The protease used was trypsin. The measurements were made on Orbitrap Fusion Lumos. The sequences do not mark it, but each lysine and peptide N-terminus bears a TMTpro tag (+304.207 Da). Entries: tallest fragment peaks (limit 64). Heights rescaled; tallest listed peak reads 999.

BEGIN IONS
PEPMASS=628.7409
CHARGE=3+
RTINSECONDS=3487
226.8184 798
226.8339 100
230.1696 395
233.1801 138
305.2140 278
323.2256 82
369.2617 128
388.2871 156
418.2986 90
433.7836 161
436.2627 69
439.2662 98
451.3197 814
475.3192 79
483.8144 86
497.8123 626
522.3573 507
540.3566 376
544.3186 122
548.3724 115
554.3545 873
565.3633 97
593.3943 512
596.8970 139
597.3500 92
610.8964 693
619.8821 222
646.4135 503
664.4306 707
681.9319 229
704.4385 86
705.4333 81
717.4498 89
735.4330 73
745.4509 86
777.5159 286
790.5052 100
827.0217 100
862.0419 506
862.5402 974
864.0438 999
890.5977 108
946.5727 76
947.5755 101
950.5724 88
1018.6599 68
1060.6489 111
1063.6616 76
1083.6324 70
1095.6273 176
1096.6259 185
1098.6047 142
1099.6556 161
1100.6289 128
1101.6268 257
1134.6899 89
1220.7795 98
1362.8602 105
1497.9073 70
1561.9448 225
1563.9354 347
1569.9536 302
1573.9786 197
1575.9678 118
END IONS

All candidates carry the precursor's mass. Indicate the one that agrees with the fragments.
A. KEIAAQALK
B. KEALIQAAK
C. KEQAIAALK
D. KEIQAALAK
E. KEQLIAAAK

E - KEQLIAAAK.

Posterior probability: 0.99
Peak annotations:
  554.3545 b4(2+)
  451.3197 y1
  664.4306 y4
  610.8964 b5(2+)
  497.8123 b3(2+)
  593.3943 y3
  522.3573 y2
  646.4135 b6(2+)
  777.5159 y5
  305.2140 cleaved tag
  681.9319 b7(2+)
  433.7836 b2(2+)
  369.2617 b1(2+)
  890.5977 y6
  1362.8602 b7
  1220.7795 b5
  717.4498 b8(2+)
  1018.6599 y7